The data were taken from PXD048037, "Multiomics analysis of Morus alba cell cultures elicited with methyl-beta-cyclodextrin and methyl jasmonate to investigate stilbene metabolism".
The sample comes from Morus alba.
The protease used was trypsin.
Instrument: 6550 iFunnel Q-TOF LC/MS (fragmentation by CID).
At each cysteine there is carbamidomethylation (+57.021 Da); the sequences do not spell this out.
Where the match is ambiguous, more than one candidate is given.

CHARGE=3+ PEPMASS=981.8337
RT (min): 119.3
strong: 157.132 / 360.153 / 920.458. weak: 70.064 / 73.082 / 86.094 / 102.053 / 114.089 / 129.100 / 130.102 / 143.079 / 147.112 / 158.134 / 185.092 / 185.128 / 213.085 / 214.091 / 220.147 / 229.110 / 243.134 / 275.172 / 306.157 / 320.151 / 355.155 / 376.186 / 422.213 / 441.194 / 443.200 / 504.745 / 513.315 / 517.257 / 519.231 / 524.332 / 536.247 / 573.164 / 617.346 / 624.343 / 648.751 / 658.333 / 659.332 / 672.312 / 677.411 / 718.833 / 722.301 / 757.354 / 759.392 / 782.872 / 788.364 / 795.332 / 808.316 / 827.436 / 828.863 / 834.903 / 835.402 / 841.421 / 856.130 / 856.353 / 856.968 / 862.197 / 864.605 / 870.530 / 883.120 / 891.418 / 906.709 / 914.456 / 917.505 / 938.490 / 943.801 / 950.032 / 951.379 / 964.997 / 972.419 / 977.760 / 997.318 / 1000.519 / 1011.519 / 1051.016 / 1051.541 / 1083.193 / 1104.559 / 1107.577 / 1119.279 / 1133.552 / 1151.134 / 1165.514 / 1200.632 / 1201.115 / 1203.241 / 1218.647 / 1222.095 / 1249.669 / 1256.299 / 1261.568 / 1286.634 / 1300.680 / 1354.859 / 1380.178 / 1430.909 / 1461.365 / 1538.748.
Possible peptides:
1) AIPDFWLTAFLSHPALSELLSDEDQK	0.90
Modifications: none; Mass error: +3.1 ppm; Share of listed intensity explained: 42%; Cleavages seen: 10 of 25; Protein match: Protein SET (L484_015928, W9RA90); Position in protein: 76-101; Measured neutral mass: 2942.479 Da
Peak annotations: 70.064 = immonium P, 86.094 = immonium L/I, 129.100 = y1-H2O, 147.112 = y1, 157.132 = a2, 158.134 = a2 iso1, 185.128 = b2, 275.172 = y2, 306.157 = internal-HPA, 360.153 = internal-PDF, 519.231 = y4, 782.872 = y14-NH3++, 834.903 = y15++, 835.402 = y15++ iso1, 920.458 = y24+++, 964.997 = y17++, 1000.519 = y18++, 1051.016 = y19++, 1107.577 = y20++, 1200.632 = y21++, 1380.178 = y24++